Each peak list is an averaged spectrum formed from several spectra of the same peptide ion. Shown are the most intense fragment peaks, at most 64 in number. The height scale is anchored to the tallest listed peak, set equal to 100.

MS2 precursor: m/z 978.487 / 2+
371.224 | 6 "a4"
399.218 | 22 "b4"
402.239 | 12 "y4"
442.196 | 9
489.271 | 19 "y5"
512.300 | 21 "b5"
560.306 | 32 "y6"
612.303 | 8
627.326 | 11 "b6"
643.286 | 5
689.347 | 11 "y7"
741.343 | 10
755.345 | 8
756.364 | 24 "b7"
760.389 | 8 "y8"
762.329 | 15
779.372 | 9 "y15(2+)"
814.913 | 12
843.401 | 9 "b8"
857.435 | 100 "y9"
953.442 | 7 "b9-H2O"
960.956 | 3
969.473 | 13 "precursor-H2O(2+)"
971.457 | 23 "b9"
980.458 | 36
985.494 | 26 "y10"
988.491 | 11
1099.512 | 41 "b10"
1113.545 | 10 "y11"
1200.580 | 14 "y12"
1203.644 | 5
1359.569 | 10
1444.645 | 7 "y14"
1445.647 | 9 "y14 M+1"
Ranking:
- AIDVIDESQQPAEASGLGR (prob. 0.99)
Molecular formula: C81H134N24O32
Share of listed intensity explained: 77%
Order not shown by the fragments: A1-V4, G16-R19

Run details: Organism(s): Zea mays. Fragmented using CID.